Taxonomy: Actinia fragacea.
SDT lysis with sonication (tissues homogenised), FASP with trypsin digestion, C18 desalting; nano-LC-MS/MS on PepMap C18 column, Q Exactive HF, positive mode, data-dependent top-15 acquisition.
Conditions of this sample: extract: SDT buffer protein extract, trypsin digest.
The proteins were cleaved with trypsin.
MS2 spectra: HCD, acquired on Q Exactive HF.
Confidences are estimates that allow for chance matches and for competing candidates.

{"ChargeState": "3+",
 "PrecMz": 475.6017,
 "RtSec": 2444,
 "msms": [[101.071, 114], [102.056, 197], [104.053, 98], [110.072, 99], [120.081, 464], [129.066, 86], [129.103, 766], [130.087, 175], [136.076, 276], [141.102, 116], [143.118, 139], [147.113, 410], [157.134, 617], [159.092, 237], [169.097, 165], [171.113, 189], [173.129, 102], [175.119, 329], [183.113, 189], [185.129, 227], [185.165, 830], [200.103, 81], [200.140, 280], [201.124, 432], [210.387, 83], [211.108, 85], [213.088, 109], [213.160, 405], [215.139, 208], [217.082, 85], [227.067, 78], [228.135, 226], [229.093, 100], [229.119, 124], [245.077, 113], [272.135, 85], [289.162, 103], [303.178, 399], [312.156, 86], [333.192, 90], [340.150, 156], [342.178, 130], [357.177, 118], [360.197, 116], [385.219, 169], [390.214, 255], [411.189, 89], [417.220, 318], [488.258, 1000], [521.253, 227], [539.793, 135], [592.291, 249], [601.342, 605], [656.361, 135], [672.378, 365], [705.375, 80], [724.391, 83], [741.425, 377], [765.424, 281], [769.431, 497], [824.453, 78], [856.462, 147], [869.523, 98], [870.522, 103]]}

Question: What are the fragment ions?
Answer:
175.119 → y1+
289.162 → y2+
417.220 → y3+
488.258 → y4+
601.342 → y5+
672.378 → y6+
769.431 → y7+
385.219 → y7++
856.462 → y8+
213.160 → b2+
656.361 → b7+
824.453 → b9+
272.135 → y2-NH3+
185.165 → a2+
357.177 → int. LGAD
101.071 → imm Q

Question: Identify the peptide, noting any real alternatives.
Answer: LVLGADSPAIAQNR, 99%